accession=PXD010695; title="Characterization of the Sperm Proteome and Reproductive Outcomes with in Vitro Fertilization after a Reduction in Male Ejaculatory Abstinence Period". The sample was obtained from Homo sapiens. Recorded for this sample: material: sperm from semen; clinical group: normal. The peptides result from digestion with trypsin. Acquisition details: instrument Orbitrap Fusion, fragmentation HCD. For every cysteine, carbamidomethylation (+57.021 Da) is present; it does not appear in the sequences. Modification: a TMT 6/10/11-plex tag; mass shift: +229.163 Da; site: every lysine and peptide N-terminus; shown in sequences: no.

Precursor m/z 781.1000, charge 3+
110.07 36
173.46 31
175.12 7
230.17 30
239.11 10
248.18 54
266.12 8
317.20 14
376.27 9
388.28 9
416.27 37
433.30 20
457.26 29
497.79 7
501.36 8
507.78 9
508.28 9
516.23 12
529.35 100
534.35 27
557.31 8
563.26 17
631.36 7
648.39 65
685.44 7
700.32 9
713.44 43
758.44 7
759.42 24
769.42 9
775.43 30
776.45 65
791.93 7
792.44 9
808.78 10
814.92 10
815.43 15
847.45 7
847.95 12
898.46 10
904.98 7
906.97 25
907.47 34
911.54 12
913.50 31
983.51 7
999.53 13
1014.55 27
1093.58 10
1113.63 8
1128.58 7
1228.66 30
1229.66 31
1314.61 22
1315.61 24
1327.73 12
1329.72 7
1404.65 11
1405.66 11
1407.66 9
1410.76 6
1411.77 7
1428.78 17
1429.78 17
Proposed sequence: SVIPSPTTTDVTHQNTGK (99%)
Modifications: only the fixed ones
Formula: C95[13C]8H171N25[15N]2O34
Monoisotopic mass: 2340.2691 Da
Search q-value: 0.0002
From protein: Dynein axonemal heavy chain 8 (DNAH8, Q96JB1)
Position in protein: 934-951
Neutral mass: 2340.278 Da
Assignments: y1+ = 376.27 | y2+ = 433.30 | y3+ = 534.35 | y4+ = 648.39 | y5+ = 776.45 | y6+ = 913.50 | y6++ = 457.26 | y7+ = 1014.55 | y7++ = 507.78 | y8++ = 557.31 | y13++ = 814.92 | y15++ = 906.97 | b1+ = 317.20 | b2+ = 416.27 | b3+ = 529.35 | b5+ = 713.44 | b7+ = 911.54 | b9+ = 1113.63 | b10+ = 1228.66 | b11+ = 1327.73 | b12+ = 1428.78 | b14++ = 847.45 | b17++ = 983.51 | y4-NH3+ = 631.36 | y5-H2O+ = 758.44 | y5-NH3+ = 759.42 | y15-NH3++ = 898.46 | b12-H2O+ = 1410.76 | a2+ = 388.28 | a3+ = 501.36 | a5+ = 685.44 | precursor-NH3+++ = 775.43 | int(TH) = 239.11 | int(HQ) = 266.12 | int(PTTTD) = 516.23 | imm H = 110.07 | intact tag = 230.17 | y7++ isotope = 508.28 | y13++ isotope = 815.43 | b14++ isotope = 847.95 | y15++ isotope = 907.47 | b10+ isotope = 1229.66 | b12-H2O+ isotope = 1411.77 | b12+ isotope = 1429.78